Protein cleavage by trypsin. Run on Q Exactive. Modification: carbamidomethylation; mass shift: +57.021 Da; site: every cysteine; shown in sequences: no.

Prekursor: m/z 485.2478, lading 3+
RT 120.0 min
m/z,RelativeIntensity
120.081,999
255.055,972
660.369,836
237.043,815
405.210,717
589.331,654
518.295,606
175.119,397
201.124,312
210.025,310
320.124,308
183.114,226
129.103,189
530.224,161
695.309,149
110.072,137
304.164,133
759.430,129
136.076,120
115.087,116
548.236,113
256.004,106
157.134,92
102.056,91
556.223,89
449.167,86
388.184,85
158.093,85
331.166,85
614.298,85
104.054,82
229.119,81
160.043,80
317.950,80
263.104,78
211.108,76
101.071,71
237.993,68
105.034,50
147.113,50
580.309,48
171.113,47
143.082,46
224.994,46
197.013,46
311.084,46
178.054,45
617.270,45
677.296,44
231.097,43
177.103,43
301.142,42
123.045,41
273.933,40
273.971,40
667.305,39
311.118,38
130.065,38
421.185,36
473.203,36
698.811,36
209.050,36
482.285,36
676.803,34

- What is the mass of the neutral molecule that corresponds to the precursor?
  The value is 1452.722 Da, the product of (m/z − 1.00728) and 3.

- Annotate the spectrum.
  a1: 102.056
int. AA-28: 115.087
Imm-F: 120.081
int. AA: 143.082
y1-17: 158.093
int. VA: 171.113
y1: 175.119
a2: 201.124
b2-18: 211.108
b2: 229.119
int. TE: 231.097
int. FD: 263.104
y2: 304.164
int. FDG: 320.124
y3-17: 388.184
y3: 405.210
b4-18: 473.203
y4: 518.295
b5-18: 530.224
b5: 548.236
y5: 589.331
y6: 660.369
b6-18: 677.296
b6: 695.309

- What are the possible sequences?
  EVFDGFVAAITER, probability 0.99

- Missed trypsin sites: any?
  No site was missed.

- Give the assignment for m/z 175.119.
  Assignment for m/z 175.119: y1, i.e. the last residue (R), charge 1+.

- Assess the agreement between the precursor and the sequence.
  Compared with the calculated m/z (485.2489), the error amounts to -2.3 ppm.

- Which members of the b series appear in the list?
  b2, b5 and b6.